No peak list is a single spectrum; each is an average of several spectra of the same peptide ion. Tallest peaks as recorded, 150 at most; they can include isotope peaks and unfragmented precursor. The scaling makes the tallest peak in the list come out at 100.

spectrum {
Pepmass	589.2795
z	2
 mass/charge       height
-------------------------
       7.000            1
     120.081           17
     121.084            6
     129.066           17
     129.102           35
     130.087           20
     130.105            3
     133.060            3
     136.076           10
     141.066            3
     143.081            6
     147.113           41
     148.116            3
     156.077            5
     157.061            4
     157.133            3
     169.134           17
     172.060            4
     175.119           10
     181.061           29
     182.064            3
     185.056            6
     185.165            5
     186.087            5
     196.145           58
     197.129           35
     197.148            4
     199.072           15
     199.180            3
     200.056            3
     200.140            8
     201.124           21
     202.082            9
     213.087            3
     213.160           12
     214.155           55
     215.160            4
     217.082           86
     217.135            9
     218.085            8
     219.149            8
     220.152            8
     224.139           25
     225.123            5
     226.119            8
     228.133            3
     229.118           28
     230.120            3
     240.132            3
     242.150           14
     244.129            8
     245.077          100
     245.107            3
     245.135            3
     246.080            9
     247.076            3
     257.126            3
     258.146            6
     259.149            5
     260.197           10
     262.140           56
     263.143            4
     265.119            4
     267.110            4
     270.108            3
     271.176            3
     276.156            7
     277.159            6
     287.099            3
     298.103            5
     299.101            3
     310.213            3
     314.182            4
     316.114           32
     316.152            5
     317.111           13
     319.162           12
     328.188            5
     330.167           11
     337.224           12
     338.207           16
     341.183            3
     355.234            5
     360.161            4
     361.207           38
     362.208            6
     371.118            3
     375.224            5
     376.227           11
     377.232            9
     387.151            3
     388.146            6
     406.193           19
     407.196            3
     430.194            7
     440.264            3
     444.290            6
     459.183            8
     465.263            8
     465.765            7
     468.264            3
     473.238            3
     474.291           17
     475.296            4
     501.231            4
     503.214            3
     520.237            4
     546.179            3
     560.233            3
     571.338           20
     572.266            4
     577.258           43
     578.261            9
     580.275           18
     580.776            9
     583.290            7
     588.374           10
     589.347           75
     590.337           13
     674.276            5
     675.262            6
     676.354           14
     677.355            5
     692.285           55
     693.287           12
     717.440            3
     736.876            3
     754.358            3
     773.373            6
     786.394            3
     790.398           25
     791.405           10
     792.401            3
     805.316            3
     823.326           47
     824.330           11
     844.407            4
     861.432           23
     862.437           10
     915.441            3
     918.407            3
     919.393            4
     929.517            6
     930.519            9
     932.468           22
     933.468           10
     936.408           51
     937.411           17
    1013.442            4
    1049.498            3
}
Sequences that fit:
* QILMDGNSGDK (99%)
Modifications: none; Chemical formula: C47H80N14O19S; Monoisotopic mass: 1176.5445 Da; Protein: Protein YhfA (yhfA, P0ADX1); Residues: 22-32; Taxon: Escherichia coli; Order not shown by the fragments: none
Identified fragments:
y1-H2O	129.10
y1-NH3	130.09
y1-H2O isotope	130.11
y1	147.11
y1 isotope	148.12
a2	214.16
a2 isotope	215.16
b2-H2O	224.14
b2-NH3	225.12
b2	242.15
y2-H2O	244.13
y2-H2O isotope	245.14
y2	262.14
y2 isotope	263.14
internal DGN	287.10
y3	319.16
b3-H2O	337.22
b3-NH3	338.21
b3	355.23
internal LMD	360.16
y4	406.19
y4 isotope	407.20
b4-H2O	468.26
internal ILMD	473.24
y5-NH3	503.21
y5	520.24
y6-NH3	560.23
y6	577.26
y6 isotope	578.26
precursor-H2O++	580.28
precursor-H2O++ isotope	580.78
b5-H2O	583.29
y7-H2O	674.28
y7-NH3	675.26
y7	692.29
y7 isotope	693.29
b7-H2O	754.36
y8-H2O	805.32
y8	823.33
y8 isotope	824.33
y9-H2O	918.41
y9	936.41
y9 isotope	937.41
b10-H2O	1013.44
y10	1049.50

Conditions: Sample origin: Escherichia coli. Precursors were fragmented using HCD.